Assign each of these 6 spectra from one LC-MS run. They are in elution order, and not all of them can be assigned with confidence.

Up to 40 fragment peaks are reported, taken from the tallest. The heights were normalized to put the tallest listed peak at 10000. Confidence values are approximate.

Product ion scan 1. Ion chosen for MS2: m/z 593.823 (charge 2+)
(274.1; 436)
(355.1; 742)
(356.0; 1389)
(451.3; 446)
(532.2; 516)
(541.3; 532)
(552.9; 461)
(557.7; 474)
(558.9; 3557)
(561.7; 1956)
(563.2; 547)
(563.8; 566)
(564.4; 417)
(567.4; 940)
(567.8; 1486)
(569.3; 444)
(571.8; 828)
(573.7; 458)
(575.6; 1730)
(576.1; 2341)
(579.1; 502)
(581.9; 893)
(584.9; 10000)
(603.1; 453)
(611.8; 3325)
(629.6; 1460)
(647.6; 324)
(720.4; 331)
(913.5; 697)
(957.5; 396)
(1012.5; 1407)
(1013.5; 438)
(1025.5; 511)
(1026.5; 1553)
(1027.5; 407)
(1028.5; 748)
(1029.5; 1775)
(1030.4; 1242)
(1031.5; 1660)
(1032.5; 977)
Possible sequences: {"(+304.21)-GAVSTYER": 0.99}
Peak assignments: 532.2 -> b3, 720.4 -> b5, 1012.5 -> b7, 584.9 -> p-H2O(2+), 1013.5 -> b7 M+1

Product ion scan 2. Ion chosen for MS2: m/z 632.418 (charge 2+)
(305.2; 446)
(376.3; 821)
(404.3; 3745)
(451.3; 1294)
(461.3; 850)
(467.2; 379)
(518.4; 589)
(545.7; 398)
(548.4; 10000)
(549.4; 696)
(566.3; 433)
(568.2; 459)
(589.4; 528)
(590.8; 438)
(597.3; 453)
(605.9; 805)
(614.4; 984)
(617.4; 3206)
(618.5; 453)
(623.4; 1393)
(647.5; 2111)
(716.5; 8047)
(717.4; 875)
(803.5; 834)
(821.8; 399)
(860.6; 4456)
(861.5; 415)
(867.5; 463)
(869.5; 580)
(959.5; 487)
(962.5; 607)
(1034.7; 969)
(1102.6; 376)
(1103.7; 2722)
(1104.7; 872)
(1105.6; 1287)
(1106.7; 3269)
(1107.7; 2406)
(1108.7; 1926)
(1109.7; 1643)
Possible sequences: {"(+304.21)-VGGVVPK(+304.21)": 0.99}
Peak assignments: 451.3 -> y1, 548.4 -> y2, 647.5 -> y3, 803.5 -> y5, 860.6 -> y6, 404.3 -> b1, 461.3 -> b2, 518.4 -> b3, 617.4 -> b4, 716.5 -> b5, 376.3 -> a1, 589.4 -> a4, 623.4 -> p-H2O(2+), 549.4 -> y2 M+1, 618.5 -> b4 M+1, 717.4 -> b5 M+1, 861.5 -> y6 M+1

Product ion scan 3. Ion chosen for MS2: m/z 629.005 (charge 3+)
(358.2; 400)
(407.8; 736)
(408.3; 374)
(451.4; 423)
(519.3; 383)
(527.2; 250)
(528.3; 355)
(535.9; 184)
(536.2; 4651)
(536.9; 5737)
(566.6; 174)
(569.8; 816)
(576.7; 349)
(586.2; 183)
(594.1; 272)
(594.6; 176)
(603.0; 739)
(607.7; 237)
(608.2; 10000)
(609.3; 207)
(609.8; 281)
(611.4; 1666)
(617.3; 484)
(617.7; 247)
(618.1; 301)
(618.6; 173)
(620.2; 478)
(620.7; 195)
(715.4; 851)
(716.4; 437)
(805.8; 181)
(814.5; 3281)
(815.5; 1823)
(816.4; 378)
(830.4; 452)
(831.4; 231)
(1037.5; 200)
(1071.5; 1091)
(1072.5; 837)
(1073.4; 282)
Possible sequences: {"(+304.21)-IPEAVPGSPGETAAER": 0.60}
Peak assignments: 830.4 -> y8, 1071.5 -> y11, 536.2 -> y11(2+), 715.4 -> b4, 814.5 -> b5, 519.3 -> b8-H2O(2+), 815.5 -> b5 M+1, 831.4 -> y8 M+1, 1072.5 -> y11 M+1

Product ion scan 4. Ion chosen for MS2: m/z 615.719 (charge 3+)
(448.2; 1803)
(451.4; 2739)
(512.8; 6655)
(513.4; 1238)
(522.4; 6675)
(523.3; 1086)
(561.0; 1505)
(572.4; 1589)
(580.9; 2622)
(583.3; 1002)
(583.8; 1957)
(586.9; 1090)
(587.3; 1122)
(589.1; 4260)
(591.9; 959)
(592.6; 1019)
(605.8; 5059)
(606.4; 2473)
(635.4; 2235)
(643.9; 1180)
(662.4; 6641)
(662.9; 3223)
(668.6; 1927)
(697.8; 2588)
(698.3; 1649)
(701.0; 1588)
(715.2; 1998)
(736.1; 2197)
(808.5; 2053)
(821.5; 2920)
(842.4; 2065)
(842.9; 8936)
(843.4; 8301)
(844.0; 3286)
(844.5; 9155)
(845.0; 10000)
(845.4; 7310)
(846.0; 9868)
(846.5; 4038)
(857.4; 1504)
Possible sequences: {"(+304.21)-K(+304.21)SAEWLAK(+304.21)": 0.99}
Peak assignments: 451.4 -> y1, 522.4 -> y2, 635.4 -> y3, 821.5 -> y4, 512.8 -> b4(2+), 605.8 -> b5(2+), 662.4 -> b6(2+), 523.3 -> y2 M+1

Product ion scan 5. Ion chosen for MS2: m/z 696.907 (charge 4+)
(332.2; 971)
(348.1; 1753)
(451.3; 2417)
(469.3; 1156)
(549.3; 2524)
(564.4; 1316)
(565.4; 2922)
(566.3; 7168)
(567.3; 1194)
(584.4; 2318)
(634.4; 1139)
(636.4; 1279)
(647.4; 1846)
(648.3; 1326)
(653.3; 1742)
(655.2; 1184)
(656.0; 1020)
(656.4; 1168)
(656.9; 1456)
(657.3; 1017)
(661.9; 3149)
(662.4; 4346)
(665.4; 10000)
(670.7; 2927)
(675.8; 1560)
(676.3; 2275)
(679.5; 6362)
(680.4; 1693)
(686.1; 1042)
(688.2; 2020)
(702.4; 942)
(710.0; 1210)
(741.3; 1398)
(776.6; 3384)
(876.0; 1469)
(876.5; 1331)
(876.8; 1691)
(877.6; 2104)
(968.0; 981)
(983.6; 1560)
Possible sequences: {"(+304.21)-K(+304.21)AEPGDVITYTVTVHNK(+304.21)": 0.90}
Peak assignments: 451.3 -> y1, 565.4 -> y2, 702.4 -> y3, 876.0 -> y13(2+), 469.3 -> b3(2+), 653.3 -> b7(2+), 710.0 -> b8(2+), 983.6 -> y6-H2O or b13-H2O(2+)

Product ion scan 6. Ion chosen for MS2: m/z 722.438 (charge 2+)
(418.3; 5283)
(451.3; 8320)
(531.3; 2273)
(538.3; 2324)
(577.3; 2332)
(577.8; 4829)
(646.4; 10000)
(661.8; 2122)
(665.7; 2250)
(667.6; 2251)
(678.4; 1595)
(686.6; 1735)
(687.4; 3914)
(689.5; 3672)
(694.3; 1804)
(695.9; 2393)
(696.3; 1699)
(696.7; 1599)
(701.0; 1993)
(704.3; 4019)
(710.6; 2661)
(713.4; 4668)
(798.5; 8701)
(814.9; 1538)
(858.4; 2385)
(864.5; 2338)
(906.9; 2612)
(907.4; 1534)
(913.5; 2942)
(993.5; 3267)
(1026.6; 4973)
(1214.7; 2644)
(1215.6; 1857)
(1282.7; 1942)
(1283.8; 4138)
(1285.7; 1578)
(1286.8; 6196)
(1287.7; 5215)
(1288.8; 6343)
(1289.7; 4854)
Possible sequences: {"(+304.21)-LLDAFEK(+304.21)": 0.99}
Peak assignments: 451.3 -> y1, 798.5 -> y4, 913.5 -> y5, 1026.6 -> y6, 418.3 -> b1, 531.3 -> b2, 646.4 -> b3, 864.5 -> b5, 993.5 -> b6, 713.4 -> p-H2O(2+)

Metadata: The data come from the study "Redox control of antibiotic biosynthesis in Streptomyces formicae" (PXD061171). Sample from Streptomyces formicae. Proteins were proteolysed with trypsin. Mass spectrometer Orbitrap Eclipse, fragmentation CID. Fragments were measured at unit resolution, so match them within 0.5 m/z.